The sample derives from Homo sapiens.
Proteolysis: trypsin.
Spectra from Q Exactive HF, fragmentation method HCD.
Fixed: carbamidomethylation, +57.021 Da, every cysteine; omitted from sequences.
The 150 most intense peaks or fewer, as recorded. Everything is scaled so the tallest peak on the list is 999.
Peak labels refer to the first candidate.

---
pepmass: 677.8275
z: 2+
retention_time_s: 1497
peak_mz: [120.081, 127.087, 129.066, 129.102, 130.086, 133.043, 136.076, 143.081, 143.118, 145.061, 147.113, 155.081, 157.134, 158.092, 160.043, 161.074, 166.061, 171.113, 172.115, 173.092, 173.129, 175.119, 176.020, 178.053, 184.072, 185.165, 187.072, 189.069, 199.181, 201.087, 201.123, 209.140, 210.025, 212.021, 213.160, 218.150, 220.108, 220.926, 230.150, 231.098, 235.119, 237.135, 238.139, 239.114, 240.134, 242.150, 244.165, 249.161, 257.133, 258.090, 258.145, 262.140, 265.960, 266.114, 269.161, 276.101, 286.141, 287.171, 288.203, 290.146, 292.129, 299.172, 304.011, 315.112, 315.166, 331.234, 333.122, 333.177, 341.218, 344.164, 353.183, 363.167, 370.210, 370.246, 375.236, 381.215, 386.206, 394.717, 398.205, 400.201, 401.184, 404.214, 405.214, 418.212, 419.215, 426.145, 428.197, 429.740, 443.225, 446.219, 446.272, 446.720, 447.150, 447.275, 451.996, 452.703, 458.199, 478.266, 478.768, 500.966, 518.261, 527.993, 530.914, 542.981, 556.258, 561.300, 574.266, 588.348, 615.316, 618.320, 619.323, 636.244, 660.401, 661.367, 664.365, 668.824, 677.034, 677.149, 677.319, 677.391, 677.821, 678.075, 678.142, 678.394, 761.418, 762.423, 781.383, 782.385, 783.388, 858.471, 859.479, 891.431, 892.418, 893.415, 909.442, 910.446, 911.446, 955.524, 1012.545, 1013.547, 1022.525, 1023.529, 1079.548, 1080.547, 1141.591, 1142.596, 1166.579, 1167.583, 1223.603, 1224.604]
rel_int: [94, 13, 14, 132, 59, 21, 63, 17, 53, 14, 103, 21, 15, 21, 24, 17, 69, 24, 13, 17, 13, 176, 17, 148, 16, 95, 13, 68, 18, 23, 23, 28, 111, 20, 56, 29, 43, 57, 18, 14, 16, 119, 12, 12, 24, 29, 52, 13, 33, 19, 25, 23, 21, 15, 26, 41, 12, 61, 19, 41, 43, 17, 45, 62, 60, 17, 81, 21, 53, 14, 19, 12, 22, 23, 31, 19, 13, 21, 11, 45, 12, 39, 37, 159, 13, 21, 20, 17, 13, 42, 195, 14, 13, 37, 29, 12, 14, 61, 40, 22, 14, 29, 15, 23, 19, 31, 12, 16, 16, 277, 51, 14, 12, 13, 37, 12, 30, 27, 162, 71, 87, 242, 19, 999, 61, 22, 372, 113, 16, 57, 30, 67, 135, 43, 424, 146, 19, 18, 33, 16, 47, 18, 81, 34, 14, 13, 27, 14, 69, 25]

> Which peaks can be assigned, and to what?
m/z 136.076: imm. Y
m/z 143.118: internal GI-CO
m/z 145.061: internal GS
m/z 158.092: y1-NH3
m/z 161.074: a2
m/z 171.113: internal GI
m/z 173.129: internal SL-CO
m/z 175.119: y1
m/z 187.072: internal DA
m/z 189.069: b2
m/z 201.123: internal SL
m/z 240.134: internal SGI-H2O
m/z 242.150: internal IQ
m/z 258.090: b3-H2O
m/z 258.145: internal SGI
m/z 276.101: b3
m/z 288.203: y2
m/z 292.129: internal QY
m/z 299.172: internal GIQ
m/z 315.112: b4-H2O
m/z 315.166: internal GSGI
m/z 333.122: b4
m/z 375.236: y3
m/z 386.206: internal SGIQ
m/z 405.214: internal IQY
m/z 428.197: b5-H2O
m/z 446.219: y8-H2O 2+
m/z 446.272: y4
m/z 446.720: y8-H2O 2+ isotope
m/z 447.275: y4 isotope
m/z 556.258: b6-H2O
m/z 561.300: y5
m/z 574.266: b6
m/z 618.320: y6
m/z 619.323: y6 isotope
m/z 668.824: precursor-H2O 2+
m/z 677.821: precursor 2+
m/z 781.383: y7
m/z 782.385: y7 isotope
m/z 783.388: y7 2nd isotope
m/z 891.431: y8-H2O
m/z 892.418: y8-NH3
m/z 893.415: y8-NH3 isotope
m/z 909.442: y8
m/z 910.446: y8 isotope
m/z 911.446: y8 2nd isotope
m/z 1022.525: y9
m/z 1023.529: y9 isotope
m/z 1079.548: y10
m/z 1080.547: y10 isotope
m/z 1166.579: y11
m/z 1167.583: y11 isotope
m/z 1223.603: y12
m/z 1224.604: y12 isotope

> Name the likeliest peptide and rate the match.
MGSGIQYGDASLR [0.99]
Likely also present: LVEGPPPPPEPPK, 2+, precursor 677.37. Ions: y1 147.113, b2 213.160, y2 244.165, y3 341.218, y6 664.365, y7 761.418, y8 858.471, y9 955.524, y10 1012.545, y11 1141.591